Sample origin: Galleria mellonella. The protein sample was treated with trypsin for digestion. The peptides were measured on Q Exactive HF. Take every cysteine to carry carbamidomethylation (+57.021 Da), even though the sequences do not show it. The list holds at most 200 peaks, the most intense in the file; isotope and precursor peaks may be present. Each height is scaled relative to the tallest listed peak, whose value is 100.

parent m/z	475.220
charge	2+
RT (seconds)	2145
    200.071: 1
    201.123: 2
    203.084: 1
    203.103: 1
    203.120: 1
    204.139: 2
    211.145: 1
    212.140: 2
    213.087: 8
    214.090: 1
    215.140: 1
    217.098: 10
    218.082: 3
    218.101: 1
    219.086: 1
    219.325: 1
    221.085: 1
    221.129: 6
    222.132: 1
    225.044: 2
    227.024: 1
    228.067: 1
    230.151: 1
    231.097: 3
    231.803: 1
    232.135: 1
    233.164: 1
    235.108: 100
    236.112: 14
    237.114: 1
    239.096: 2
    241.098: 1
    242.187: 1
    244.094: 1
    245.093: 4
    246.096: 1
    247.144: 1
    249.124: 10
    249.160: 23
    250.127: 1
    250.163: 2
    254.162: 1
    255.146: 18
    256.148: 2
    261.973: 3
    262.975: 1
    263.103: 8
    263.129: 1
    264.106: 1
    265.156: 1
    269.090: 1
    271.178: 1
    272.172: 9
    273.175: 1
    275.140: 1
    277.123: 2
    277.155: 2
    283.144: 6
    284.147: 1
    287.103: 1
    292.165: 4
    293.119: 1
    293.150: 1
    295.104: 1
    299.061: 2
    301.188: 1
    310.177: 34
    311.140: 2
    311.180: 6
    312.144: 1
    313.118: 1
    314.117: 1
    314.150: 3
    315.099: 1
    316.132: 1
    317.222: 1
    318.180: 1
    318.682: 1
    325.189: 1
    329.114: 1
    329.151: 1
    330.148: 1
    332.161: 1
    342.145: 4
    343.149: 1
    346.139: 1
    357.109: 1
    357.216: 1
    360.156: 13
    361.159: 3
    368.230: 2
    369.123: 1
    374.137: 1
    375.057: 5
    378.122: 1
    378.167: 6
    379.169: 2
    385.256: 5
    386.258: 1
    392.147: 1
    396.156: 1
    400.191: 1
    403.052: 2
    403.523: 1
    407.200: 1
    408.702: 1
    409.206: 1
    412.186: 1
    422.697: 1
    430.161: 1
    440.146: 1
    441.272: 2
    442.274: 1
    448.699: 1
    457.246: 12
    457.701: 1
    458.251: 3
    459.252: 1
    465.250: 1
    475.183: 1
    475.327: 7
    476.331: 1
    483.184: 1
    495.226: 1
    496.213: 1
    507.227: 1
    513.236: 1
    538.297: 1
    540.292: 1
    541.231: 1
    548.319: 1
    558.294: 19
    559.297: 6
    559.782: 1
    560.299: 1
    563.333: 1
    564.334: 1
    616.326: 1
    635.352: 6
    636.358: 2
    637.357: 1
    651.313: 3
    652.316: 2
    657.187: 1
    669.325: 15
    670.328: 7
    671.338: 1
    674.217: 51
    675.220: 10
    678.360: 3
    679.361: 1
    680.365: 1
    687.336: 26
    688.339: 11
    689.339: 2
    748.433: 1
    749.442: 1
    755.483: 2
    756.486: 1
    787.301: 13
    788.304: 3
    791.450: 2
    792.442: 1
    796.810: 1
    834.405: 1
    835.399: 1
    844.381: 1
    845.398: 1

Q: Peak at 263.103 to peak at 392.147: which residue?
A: It works out to 129.044, which fits glutamate (E) (residue mass 129.043).

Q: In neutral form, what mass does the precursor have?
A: Evaluating 2 × (m/z − 1.00728) gives 948.425 Da.

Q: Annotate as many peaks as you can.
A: 310.18 = y2 | 457.25 = y3 | 558.29 = y4 | 687.34 = y5 | 834.41 = y6 | 263.10 = b2 | 392.15 = b3 | 292.17 = y2-H2O | 293.15 = y2-NH3 | 669.33 = y5-H2O | 408.70 = y6-H2O++ | 245.09 = b2-H2O | 374.14 = b3-H2O | 235.11 = a2 | 203.10 = internal-ET-CO | 213.09 = internal-ET-H2O | 221.13 = internal-TF-CO | 231.10 = internal-ET | 249.12 = internal-TF | 283.14 = internal-FY-CO | 311.14 = internal-FY | 360.16 = internal-FET-H2O | 378.17 = internal-FET | 412.19 = internal-TFY | 541.23 = internal-ETFY | 214.09 = internal-ET-H2O isotope | 222.13 = internal-TF-CO isotope | 236.11 = a2 isotope | 237.11 = a2 2nd isotope | 246.10 = b2-H2O isotope | 250.13 = internal-TF isotope | 264.11 = b2 isotope | 284.15 = internal-FY-CO isotope | 311.18 = y2 isotope | 312.14 = internal-FY isotope | 361.16 = internal-FET-H2O isotope | 379.17 = internal-FET isotope | 458.25 = y3 isotope | 459.25 = y3 2nd isotope | 559.30 = y4 isotope | 560.30 = y4 2nd isotope | 670.33 = y5-H2O isotope | 688.34 = y5 isotope | 689.34 = y5 2nd isotope

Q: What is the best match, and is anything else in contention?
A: DFETFYK 95%

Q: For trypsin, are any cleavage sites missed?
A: No site was missed.

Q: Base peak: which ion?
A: The peak at m/z 235.108 is the ion a2, which here means the first 2 residues (DF), charge 1+, minus CO.

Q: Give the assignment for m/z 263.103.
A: The signal at m/z 263.103 corresponds to b2, namely the first 2 residues (DF), charge 1+.